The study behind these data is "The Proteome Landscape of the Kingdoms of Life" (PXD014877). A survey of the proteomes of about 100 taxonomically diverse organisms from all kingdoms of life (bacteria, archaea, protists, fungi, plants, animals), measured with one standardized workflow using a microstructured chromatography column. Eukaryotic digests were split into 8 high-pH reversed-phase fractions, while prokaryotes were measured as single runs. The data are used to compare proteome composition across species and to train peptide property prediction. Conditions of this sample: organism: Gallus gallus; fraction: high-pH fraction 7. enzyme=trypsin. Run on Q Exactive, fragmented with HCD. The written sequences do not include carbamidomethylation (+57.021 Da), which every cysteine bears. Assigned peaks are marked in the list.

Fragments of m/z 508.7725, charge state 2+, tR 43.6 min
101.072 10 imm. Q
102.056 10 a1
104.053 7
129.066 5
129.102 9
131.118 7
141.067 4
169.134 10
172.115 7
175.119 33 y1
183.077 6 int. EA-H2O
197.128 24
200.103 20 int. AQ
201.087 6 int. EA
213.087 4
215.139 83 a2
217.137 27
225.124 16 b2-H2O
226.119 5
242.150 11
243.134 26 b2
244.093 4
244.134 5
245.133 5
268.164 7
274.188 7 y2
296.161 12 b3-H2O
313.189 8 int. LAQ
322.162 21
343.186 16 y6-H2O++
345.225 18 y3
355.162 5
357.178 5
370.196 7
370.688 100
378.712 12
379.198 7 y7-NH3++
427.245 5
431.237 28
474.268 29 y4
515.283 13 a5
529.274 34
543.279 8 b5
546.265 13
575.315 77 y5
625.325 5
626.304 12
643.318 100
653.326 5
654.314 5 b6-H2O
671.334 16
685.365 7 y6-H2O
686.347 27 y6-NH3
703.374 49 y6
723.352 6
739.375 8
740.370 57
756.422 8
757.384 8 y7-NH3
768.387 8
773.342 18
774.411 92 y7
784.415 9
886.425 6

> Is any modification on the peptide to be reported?
Negative.

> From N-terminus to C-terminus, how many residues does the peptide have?
Length: 9 residues.

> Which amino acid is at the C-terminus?
Arginine, symbol R.

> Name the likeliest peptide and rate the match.
ELAQTEAVR
Estimated confidence: 0.99
Alternative assignments: none close

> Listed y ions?
y1, y2, y3, y4, y5, y6 and y7.